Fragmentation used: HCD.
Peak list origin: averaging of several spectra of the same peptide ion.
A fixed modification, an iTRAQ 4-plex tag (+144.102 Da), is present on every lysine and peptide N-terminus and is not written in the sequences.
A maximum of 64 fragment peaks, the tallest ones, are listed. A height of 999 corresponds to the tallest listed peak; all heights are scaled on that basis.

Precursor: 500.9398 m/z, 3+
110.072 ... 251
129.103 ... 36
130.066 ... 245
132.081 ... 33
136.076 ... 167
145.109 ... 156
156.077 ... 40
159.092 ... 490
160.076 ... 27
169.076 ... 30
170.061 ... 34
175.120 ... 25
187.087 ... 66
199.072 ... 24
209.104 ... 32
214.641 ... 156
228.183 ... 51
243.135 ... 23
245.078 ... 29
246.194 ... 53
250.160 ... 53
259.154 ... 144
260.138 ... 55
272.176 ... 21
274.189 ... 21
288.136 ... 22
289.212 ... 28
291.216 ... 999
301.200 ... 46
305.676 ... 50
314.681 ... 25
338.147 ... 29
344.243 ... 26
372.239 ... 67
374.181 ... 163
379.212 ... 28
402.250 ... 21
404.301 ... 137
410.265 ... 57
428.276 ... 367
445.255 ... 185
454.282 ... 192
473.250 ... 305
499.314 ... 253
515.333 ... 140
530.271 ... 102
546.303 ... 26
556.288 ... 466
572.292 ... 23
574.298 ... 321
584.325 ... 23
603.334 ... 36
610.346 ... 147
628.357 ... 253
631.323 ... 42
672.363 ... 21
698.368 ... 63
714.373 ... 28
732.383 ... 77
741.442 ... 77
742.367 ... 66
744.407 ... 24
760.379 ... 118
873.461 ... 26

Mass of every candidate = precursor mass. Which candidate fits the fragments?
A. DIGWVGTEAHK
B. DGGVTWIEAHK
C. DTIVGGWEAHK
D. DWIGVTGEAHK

B: DGGVTWIEAHK. Ion matches (b and y): 9 for A, 14 for B, 9 for C and 9 for D.

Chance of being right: 99%
What each peak is: 291.216 -> y1, 159.092 -> imm(W), 556.288 -> b5-H2O, 428.276 -> y2, 574.298 -> b5, 473.250 -> b4, 499.314 -> y3, 628.357 -> y4, 110.072 -> imm(H), 445.255 -> a4, 374.181 -> b3, 145.109 -> cleaved tag, 214.641 -> y2++, 610.346 -> y4-H2O, 760.379 -> b6, 530.271 -> int. TWIE, 741.442 -> y5, 732.383 -> a6, 742.367 -> b6-H2O, 410.265 -> y2-H2O, 260.138 -> b1, 250.160 -> y3++, 305.676 -> y4-H2O++, 209.104 -> int. AH, 338.147 -> int. EAH, 546.303 -> a5, 873.461 -> b7, 314.681 -> y4++, 584.325 -> y9-NH3++, 243.135 -> int. IE, 288.136 -> int. TW, 274.189 -> y1-NH3